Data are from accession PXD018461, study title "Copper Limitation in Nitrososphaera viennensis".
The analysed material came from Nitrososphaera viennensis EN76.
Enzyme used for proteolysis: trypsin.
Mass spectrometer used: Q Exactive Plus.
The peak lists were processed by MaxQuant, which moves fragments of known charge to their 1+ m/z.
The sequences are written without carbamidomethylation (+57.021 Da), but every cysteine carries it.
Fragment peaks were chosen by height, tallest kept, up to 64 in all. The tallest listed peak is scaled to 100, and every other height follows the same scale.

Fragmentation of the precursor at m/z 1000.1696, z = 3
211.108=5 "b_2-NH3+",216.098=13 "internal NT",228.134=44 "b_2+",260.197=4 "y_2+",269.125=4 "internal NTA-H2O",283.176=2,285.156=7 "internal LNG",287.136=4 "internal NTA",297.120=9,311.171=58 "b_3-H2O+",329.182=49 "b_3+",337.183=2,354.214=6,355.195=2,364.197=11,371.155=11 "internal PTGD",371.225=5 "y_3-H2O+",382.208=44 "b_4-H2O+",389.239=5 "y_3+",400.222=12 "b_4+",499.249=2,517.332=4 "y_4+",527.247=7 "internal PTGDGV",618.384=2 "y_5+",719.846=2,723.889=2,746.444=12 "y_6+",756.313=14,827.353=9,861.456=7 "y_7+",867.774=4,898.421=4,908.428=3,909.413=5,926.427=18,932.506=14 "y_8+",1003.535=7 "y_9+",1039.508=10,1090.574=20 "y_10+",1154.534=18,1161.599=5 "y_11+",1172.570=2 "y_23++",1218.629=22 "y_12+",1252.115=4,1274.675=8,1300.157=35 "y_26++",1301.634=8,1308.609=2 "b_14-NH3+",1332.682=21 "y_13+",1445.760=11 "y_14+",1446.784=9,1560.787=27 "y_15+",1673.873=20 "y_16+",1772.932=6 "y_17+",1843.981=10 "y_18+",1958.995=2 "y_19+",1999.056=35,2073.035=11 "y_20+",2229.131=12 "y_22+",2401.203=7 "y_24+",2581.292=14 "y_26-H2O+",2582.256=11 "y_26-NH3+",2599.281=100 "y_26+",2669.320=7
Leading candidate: INTAPTGDGVNDAVIDLNGASAADQTKELK
Chance of being right: 99%
Other possibilities: none close
Mods: none | Formula: C125H208N36O49 | Theoretical neutral mass: 2997.4891 Da | Mass error: -0.7 ppm | Share of listed intensity explained: 77% | Cleavages seen: 25 of 29 | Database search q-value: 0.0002 | Protein's organism: Nitrososphaera viennensis | Observed mass: 2997.487 Da | Residues the ladder does not order: I1-N2, P5-T6, G9-V10, L29-K30